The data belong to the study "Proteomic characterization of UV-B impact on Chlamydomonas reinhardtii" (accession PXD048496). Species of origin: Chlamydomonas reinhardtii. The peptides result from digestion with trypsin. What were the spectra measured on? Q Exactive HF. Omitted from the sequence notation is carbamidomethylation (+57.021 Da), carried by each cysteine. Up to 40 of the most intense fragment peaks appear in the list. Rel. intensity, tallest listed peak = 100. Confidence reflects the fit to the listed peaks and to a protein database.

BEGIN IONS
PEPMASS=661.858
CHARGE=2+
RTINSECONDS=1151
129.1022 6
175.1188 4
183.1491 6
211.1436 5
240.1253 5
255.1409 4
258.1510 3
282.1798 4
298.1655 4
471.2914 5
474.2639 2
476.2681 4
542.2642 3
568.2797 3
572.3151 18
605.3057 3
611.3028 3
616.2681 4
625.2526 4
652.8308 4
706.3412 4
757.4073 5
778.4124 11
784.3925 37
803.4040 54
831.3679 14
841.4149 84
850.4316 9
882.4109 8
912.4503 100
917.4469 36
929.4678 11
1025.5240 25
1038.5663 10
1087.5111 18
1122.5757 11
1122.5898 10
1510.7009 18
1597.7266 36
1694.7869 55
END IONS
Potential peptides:
#1 LSPLAGPDSAAAPR, probability 99%
Modified residues: none
Intensity explained: 46%
Bond coverage: 8 of 13
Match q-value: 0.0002
Source protein: U3 small nucleolar RNA-associated protein 15 C-terminal domain-containing protein (CHLRE_03g196850v5, A0A2K3DYQ4)
Fragment assignments:
mz,ion
175.1188,y1
572.3151,y6
784.3925,y8
841.4149,y9
912.4503,y10
1025.5240,y11
1122.5898,y12
605.3057,y13(2+)
255.1409,y2-NH3
183.1491,internal PL-CO
211.1436,internal PL
282.1798,internal PLA